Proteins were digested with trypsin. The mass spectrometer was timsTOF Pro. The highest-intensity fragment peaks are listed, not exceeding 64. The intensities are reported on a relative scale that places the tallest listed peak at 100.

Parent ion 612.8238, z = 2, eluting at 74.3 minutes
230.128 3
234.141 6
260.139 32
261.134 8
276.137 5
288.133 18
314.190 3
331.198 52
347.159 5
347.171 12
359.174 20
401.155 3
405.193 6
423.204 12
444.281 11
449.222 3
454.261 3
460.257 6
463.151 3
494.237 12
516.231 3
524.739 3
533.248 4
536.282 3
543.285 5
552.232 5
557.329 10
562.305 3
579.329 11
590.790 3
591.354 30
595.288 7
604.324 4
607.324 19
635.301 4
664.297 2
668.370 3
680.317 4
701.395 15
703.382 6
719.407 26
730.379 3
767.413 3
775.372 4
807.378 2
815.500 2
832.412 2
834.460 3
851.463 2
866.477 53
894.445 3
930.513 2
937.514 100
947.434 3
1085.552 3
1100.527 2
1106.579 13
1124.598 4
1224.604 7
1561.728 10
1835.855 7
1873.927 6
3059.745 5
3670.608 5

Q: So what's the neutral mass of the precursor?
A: The value is 1223.633 Da, the product of (m/z − 1.00728) and 2.

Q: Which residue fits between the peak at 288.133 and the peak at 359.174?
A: The spacing comes out at 71.041. That corresponds to alanine (A), residue mass 71.037.

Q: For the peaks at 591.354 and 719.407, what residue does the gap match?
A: The gap is 128.053, which matches glutamine (Q), residue mass 128.059.

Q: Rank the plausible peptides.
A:
1. TWAFQFLPSK, probability 0.99

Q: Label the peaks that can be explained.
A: 234.141 is y2, 260.139 is a2, 276.137 is internal FQ, 288.133 is b2, 331.198 is y3, 347.171 is internal AFQ, 359.174 is b3, 405.193 is internal WAF, 423.204 is internal FQF, 444.281 is y4, 460.257 is y8-18^2, 494.237 is internal AFQF, 533.248 is internal WAFQ, 562.305 is y9^2, 591.354 is y5, 701.395 is y6-18, 719.407 is y6, 866.477 is y7, 894.445 is b7, 937.514 is y8, 1106.579 is y9-17

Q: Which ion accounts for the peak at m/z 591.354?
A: Assignment for m/z 591.354: y5, i.e. the last 5 residues (FLPSK), charge 1+.

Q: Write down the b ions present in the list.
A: b2, b3 and b7.

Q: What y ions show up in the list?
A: y2, y3, y4, y5, y6, y7, y8 and y9.